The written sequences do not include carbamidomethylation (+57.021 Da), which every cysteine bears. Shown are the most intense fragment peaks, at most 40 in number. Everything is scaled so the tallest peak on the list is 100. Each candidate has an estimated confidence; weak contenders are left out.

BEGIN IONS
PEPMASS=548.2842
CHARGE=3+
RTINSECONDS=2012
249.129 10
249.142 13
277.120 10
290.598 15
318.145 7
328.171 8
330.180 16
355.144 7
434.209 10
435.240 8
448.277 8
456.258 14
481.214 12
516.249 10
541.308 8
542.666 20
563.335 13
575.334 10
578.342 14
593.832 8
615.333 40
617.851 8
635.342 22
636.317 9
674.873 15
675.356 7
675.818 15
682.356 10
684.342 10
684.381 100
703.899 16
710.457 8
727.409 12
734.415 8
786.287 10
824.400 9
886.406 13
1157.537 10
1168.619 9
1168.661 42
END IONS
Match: FEPTSFTVKADSVSK (leaning, 80%) or none of these (doubtful, 20%)
Observed mass: 1641.831 Da
Assignments: y7 734.415, y10(2+) 541.308, y11 1168.619, y12(2+) 635.342, b2 277.120, y13-18(2+) 674.873, y13-17(2+) 675.356, a2 249.129

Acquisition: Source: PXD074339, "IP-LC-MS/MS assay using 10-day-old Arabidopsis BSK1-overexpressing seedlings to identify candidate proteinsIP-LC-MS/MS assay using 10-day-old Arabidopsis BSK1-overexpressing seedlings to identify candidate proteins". Origin (species): Arabidopsis thaliana. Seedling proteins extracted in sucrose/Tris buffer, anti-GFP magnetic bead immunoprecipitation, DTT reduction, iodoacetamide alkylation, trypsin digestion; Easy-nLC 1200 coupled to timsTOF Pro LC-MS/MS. Proteins were digested with trypsin. Instrument used: timsTOF Pro. Fragmentation used: CID.